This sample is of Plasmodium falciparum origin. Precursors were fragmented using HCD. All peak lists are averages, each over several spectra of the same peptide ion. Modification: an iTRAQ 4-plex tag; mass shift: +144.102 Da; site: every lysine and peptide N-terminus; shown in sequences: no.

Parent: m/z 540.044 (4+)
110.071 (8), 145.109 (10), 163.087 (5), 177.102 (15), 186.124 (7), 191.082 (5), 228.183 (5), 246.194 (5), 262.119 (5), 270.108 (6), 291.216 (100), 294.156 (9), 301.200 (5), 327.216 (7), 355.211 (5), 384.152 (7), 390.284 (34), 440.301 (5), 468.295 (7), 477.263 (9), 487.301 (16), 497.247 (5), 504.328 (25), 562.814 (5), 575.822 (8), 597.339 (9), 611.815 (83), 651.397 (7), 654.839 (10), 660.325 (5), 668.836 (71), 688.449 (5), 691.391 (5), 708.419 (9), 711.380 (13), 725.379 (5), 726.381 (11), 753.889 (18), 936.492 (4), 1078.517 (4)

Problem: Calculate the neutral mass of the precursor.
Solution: (m/z − 1.00728) × 4 = 2156.147 Da.

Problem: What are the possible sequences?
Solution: E(pyro)VLEEARPGDNIGFNVK - secure

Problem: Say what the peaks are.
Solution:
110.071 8 ?
145.109 10 intact tag
163.087 5 ?
177.102 15 ?
186.124 7 ?
191.082 5 ?
228.183 5 ?
246.194 5 ?
262.119 5 internal FN
270.108 6 internal PGD
291.216 100 y(1)
294.156 9 ?
301.200 5 ?
327.216 7 a(2)
355.211 5 b(2)
384.152 7 internal PGDN
390.284 34 y(2)
440.301 5 a(3)
468.295 7 b(3)
477.263 9 b(7) 2+
487.301 16 y(3)-NH3
497.247 5 ?
504.328 25 y(3)
562.814 5 ?
575.822 8 ?
597.339 9 b(4)
611.815 83 b(10) 2+
651.397 7 y(4)
654.839 10 ?
660.325 5 b(11)-NH3 2+
668.836 71 b(11) 2+
688.449 5 ?
691.391 5 y(5)-NH3
708.419 9 y(5)
711.380 13 ?
725.379 5 b(12) 2+
726.381 11 b(5)
753.889 18 b(13) 2+
936.492 4 b(7)-NH3
1078.517 4 ?

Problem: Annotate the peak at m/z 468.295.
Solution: Assignment for m/z 468.295: b(3), i.e. the first 3 residues (EVL), charge 1+.

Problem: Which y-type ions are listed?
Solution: y1, y2, y3, y4 and y5.